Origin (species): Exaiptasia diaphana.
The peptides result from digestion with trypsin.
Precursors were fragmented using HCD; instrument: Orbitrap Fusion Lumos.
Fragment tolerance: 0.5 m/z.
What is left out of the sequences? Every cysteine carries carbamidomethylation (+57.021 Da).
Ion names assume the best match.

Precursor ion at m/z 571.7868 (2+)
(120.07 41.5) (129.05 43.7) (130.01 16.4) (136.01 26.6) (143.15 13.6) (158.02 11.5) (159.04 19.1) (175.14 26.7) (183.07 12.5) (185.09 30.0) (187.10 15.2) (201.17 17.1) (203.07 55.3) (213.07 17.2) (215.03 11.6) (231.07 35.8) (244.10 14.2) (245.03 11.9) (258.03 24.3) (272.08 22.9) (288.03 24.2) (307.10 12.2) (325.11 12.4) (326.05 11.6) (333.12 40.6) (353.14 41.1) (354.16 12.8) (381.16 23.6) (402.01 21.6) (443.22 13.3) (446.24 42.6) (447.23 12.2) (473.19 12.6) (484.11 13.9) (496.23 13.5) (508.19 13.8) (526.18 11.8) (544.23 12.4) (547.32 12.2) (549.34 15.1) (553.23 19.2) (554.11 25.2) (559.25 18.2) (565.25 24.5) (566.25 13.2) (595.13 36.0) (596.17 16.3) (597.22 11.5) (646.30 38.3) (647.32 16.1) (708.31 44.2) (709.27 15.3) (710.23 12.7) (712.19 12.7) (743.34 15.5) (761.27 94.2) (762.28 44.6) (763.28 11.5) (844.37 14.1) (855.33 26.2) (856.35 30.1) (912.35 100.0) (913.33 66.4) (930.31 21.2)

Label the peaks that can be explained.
[(175.14, "y1"), (508.19, "y3"), (595.13, "y4"), (708.31, "y5"), (855.33, "y6"), (912.35, "y7"), (231.07, "b2"), (288.03, "b3"), (158.02, "y1-NH3"), (213.07, "b2-H2O"), (203.07, "a2"), (120.07, "imm F"), (159.04, "imm W"), (596.17, "y4 M+1"), (709.27, "y5 M+1"), (913.33, "y7 M+1")]

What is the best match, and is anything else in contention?
- TEGFLSFWR (confident, 99%)

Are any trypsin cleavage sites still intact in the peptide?
Missed cleavages: none.

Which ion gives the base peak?
The identity of the m/z 912.35 peak is y7: the last 7 residues (GFLSFWR), charge 1+.

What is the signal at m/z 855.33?
m/z 855.33 is due to y6, that is, the last 6 residues (FLSFWR), charge 1+.

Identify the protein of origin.
ADP/ATP translocase (A0A913XSM4), residues 68 to 76.